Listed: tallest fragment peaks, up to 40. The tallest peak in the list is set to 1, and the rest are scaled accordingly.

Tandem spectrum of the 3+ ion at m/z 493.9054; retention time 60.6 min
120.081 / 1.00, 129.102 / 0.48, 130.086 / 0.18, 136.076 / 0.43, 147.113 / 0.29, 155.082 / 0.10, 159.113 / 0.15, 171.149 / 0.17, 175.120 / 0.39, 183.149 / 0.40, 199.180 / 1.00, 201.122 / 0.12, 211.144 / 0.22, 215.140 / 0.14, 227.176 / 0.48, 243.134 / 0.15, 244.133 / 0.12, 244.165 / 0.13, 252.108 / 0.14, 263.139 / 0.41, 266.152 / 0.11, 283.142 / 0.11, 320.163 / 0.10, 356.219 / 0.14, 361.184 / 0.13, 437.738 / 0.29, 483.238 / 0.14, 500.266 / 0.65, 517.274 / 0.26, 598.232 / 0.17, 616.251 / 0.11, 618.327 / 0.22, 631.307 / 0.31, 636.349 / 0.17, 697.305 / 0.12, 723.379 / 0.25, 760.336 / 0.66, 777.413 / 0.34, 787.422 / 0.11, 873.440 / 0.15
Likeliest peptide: [Carbamyl]-AHGGYSVFTGVGER
Posterior probability: 0.35
Neutral mass: 1478.694 Da
Labelled peaks: F immonium 120.08, Y immonium 136.08, y1 175.12, y5 517.27, y6 618.33, b6-H2O 598.23, b2 252.11, y3 361.18, b7-H2O 697.31, b6 616.25

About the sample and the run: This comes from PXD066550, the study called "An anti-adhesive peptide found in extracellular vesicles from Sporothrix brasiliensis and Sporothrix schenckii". Taxonomy: Sporothrix sp. The peptides come from proteins digested with trypsin. Run on Orbitrap Exploris 480, fragmented with HCD.